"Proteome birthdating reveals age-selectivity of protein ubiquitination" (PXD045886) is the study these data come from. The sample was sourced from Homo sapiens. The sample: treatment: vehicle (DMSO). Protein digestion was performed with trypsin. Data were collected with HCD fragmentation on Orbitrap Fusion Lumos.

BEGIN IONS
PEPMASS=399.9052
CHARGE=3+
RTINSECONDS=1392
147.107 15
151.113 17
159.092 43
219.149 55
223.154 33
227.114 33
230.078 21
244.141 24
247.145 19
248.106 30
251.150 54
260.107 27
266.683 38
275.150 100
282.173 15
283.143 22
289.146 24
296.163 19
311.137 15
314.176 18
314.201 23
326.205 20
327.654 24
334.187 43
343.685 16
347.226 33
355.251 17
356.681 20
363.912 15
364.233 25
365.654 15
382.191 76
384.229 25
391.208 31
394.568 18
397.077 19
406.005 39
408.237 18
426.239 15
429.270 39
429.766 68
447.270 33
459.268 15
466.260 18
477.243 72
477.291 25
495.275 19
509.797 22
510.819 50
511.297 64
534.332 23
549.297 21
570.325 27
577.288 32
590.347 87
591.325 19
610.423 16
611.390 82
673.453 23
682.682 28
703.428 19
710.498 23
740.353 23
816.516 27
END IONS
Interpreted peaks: 314.201: y2 +YK[+4.0251], 590.347: y4 +LY, 703.428: y5 +L, 816.516: y6 +I, 477.291: y7^2 +H, 382.191: b3 +MIH, 495.275: b4 +I
Best candidate: MIHILLYYK[+4.0251]
Confidence in the match: leaning
Other contenders: none in contention